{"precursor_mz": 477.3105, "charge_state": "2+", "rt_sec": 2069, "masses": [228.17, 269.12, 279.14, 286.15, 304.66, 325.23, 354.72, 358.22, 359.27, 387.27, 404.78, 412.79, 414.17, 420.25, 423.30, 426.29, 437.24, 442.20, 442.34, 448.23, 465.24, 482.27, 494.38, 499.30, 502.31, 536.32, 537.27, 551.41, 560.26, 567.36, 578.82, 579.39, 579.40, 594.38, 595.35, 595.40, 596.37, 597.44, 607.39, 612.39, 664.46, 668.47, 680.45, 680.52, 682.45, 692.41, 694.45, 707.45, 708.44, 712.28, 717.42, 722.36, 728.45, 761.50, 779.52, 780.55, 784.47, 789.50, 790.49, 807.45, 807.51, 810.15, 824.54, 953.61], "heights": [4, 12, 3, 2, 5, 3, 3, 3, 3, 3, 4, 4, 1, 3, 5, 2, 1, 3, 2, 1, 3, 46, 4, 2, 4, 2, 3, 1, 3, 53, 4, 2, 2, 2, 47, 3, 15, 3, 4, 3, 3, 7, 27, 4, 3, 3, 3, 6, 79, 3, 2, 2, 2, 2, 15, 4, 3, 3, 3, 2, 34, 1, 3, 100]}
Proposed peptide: ERPVLLVK
Reliability: confident
Lower-ranked matches: none
PTMs: none
Chemical formula: C44H80N12O11
Monoisotopic mass: 952.6070 Da
Explained intensity: 76%
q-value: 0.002
From protein: 3-methylmercaptopropionyl-CoA ligase (CCNA_00970, A0A0H3C895)
Position in protein: 483-490
Species: Caulobacter vibrioides
Measured neutral mass: 952.606 Da
Ion assignments: 228.17: y_2-H2O; 269.12: b_2-NH3; 286.15: b_2; 354.72: b_6^2; 359.27: y_3; 412.79: y_7^2; 465.24: b_4-NH3; 482.27: b_4; 567.36: a_5; 595.35: b_5; 668.47: y_6; 680.45: a_6; 708.44: b_6; 779.52: a_7; 789.50: b_7-H2O; 790.49: b_7-NH3; 807.51: b_7; 953.61: parent

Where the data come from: Material from Caulobacter vibrioides NA1000 was analysed. Sample details: strain: NA1000; material: whole cells. Proteins were cut into peptides with trypsin. The instrument in this experiment was timsTOF Pro.